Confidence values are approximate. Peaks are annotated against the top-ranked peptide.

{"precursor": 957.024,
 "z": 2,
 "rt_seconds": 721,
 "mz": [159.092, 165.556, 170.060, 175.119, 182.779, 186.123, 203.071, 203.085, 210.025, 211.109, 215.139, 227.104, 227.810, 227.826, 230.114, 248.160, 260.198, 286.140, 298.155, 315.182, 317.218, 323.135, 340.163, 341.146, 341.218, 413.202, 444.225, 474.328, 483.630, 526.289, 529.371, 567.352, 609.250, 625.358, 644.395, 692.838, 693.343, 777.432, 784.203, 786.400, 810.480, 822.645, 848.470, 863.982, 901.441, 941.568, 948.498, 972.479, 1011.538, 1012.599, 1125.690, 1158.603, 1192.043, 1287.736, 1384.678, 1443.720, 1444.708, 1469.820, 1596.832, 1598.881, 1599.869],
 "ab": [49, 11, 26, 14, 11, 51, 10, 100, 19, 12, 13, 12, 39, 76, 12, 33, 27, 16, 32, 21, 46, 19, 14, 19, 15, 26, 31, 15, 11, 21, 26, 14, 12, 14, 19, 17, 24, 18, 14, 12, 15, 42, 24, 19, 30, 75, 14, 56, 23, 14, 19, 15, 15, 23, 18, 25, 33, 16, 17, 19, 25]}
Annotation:
| m/z | ion |
|---|---|
| 260.198 | y(2) |
| 317.218 | y(3) |
| 529.371 | y(5) |
| 644.395 | y(6) |
| 941.568 | y(9) |
| 1012.599 | y(10) |
| 1125.690 | y(11) |
| 1469.820 | y(15) |
| 1598.881 | y(16) |
| 863.982 | y(17)++ |
| 315.182 | b(2) |
| 444.225 | b(3) |
| 901.441 | b(8) |
| 972.479 | b(9) |
| 1384.678 | b(13) |
| 692.838 | b(13)++ |
| 1596.832 | b(15) |
| 298.155 | b(2)-NH3 |
| 413.202 | internal-PSID |
| 526.289 | internal-PSIDL |
| 625.358 | internal-PSIDLV |
| 159.092 | imm(W) |
| 693.343 | b(13)++ iso1 |
Proposed peptide: WKEGDATLAPSIDLVGKI
ID confidence: 0.99
Modifications: none; Chemical formula: C87H141N21O27; Calculated mass: 1912.0306 Da; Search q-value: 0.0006

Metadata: The digesting enzyme was trypsin. For these measurements the instrument was Orbitrap Exploris 240.